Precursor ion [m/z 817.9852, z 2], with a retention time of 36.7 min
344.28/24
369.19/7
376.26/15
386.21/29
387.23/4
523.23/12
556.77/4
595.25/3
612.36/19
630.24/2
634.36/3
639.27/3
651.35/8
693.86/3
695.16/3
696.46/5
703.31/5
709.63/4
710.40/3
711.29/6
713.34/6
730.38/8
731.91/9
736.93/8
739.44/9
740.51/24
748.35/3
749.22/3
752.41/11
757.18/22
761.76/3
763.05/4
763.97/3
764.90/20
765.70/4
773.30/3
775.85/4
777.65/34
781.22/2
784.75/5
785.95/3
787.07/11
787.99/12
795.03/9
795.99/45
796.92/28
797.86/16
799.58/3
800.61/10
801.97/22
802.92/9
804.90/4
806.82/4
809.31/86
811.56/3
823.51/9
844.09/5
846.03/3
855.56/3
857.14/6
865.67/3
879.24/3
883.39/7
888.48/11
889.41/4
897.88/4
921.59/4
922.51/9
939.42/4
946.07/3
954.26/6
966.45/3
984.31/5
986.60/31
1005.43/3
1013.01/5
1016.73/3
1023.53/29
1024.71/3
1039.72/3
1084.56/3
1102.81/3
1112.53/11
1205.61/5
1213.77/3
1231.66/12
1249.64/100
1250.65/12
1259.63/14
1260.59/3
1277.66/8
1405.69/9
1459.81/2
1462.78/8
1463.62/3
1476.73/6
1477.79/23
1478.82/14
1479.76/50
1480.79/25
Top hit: [TMT6plex]-RPETVATQFK[TMT6plex]
Conf.: confident, 99%
Elemental formula: C68[13C]8H125N17[15N]2O20; Error: +0.1 ppm; Measured neutral mass: 1633.956 Da
Matched peaks: 376.26 = y1; 386.21 = b1; 387.23 = b1 M+1; 523.23 = y2; 595.25 = b3-NH3; 612.36 = b3; 634.36 = y3-NH3; 651.35 = y3; 696.46 = b4-NH3; 713.34 = b4; 752.41 = y4; 809.31 = precursor-H2O(2+); 823.51 = y5; 883.39 = b6; 922.51 = y6; 966.45 = b7-H2O; 1023.53 = y7; 1024.71 = y7 M+1; 1084.56 = a8; 1112.53 = b8; 1231.66 = y9-H2O or a9; 1249.64 = y9; 1250.65 = y9 M+1; 1259.63 = b9; 1260.59 = b9 M+1

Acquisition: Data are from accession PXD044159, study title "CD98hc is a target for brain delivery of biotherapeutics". Biological source: Homo sapiens. Protease used: trypsin. Mass spectrometer: Orbitrap Fusion. Fragmentation method: CID. The fragment scans are low resolution (about ±0.5 m/z).